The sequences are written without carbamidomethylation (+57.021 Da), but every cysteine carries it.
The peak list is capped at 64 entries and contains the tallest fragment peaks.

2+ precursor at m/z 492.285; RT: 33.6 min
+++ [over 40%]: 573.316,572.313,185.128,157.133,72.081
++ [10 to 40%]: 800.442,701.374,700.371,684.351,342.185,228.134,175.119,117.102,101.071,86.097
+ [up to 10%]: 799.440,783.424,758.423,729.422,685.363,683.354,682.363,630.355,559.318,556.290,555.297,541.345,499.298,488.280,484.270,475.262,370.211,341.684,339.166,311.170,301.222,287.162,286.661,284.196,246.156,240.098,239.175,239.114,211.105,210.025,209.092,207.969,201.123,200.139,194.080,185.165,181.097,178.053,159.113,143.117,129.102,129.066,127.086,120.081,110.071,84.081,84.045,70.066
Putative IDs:
* AIVQPGGSVR	99%
Formula: C42H74N14O13 | Matched intensity: 53% | Bond coverage: 5 of 9 | Protein: Bifunctional purine biosynthesis protein PurH (purH, A0A9R0NRI4) | Position in protein: 488-497 | Observed mass: 982.555 Da | Stretches of unproven order: A1-I2, G6-V9
Assignments: 572.313 = y(6); 157.133 = a(2); 185.128 = b(2); 72.081 = imm V; 228.134 = internal VQ; 86.097 = imm L/I; 175.119 = y(1); 101.071 = imm Q; 700.371 = y(7); 284.196 = b(3); 475.262 = y(5); 799.440 = y(8); 70.066 = imm P; 286.661 = y(6)²⁺; 84.045 = imm Q-NH3; 341.684 = y(7)-H2O²⁺; 200.139 = internal VQ-CO; 682.363 = y(7)-H2O

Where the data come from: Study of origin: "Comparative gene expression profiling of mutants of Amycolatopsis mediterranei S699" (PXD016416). Sample species: Amycolatopsis mediterranei S699. Conditions of this sample: material: cells. Cleaved with trypsin. Instrument used: Q Exactive.